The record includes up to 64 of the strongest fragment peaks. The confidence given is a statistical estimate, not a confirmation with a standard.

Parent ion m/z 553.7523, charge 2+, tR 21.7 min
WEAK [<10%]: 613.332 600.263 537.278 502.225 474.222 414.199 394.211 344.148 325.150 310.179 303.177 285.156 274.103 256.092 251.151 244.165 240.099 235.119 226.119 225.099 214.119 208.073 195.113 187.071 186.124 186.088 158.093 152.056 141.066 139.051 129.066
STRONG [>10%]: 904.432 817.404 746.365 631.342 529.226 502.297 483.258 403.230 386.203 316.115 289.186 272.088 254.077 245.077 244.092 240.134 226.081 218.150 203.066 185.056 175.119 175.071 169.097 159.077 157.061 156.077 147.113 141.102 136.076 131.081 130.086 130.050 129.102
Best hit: DSSADEVNAAK (99%)
Mods: none | Formula: C43H71N13O21 | Theoretical neutral mass: 1105.4887 Da | Mass error: +1.2 ppm | Explained intensity: 66% | Precursor neutral mass: 1105.490 Da | Cleavage: one end was not made by the enzyme | Residues the ladder does not order: D1-S2
Fragment ions: 129.102 y1-H2O+ | 130.086 y1-NH3+ | 131.081 internal SA-CO | 141.066 internal SA-H2O | 147.113 y1+ | 158.093 internal NA-CO | 159.077 internal SA | 175.071 a2+ | 185.056 b2-H2O+ | 186.088 internal NA | 186.124 internal VN-CO | 187.071 internal AD | 203.066 b2+ | 214.119 internal VN | 218.150 y2+ | 245.077 internal DE | 256.092 internal SAD-H2O | 272.088 b3-H2O+ | 274.103 internal SAD | 285.156 internal VNA | 289.186 y3+ | 316.115 internal ADE | 386.203 y4-NH3+ | 403.230 y4+ | 414.199 internal EVNA | 502.297 y5+ | 613.332 y6-H2O+ | 631.342 y6+ | 746.365 y7+ | 817.404 y8+ | 904.432 y9+

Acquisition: The sample: material: conidial surface peptides (trypsin shaving); medium: potato dextrose agar. Proteolysis: trypsin. The instrument used was Q Exactive HF.